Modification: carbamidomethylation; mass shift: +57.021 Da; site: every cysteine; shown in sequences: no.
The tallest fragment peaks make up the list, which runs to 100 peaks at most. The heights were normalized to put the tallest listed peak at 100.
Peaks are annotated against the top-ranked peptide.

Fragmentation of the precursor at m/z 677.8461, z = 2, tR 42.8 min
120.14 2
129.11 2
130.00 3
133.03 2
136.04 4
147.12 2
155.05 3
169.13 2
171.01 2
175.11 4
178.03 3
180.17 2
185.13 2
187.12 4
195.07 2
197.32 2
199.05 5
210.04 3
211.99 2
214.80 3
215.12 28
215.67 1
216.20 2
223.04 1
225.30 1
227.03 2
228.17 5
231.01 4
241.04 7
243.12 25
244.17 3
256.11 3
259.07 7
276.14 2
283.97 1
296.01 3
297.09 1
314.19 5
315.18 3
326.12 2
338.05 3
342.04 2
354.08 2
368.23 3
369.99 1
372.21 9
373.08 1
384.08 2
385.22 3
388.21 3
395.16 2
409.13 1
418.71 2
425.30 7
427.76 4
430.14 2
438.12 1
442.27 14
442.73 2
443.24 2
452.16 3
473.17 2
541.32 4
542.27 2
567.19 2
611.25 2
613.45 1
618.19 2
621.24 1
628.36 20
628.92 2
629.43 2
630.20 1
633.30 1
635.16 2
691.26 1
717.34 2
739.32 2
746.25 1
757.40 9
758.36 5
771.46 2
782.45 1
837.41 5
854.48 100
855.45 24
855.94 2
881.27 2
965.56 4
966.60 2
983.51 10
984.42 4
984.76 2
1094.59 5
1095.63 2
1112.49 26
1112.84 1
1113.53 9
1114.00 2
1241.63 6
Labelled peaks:
* 175.11 = y1
* 215.12 = a2
* 243.12 = b2
* 368.23 = y3-17
* 372.21 = b3
* 373.08 = b3 iso1
* 385.22 = y3
* 425.30 = y4-17
* 427.76 = y8^2
* 442.27 = y4
* 473.17 = a4
* 541.32 = y5
* 628.36 = y6
* 757.40 = y7
* 758.36 = y7 iso1
* 837.41 = y8-17
* 854.48 = y8
* 855.45 = y8 iso1
* 965.56 = y9-18
* 966.60 = y9-18 iso1
* 983.51 = y9
* 984.42 = y9 iso1
* 1094.59 = y10-18
* 1095.63 = y10-18 iso1
* 1112.49 = y10
* 1241.63 = y11
Possible identities:
  LEEEPESVGPLR - 0.99
PTMs: none; Chemical formula: C58H95N15O22; Calculated mass: 1353.6776 Da; Explained intensity: 64%; Bonds covered: 10 of 11; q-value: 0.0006; Neutral mass: 1353.678 Da

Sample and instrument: Cleavage enzyme: trypsin. MS2 fragmentation method: HCD. The fragment scans are low resolution (about ±0.5 m/z).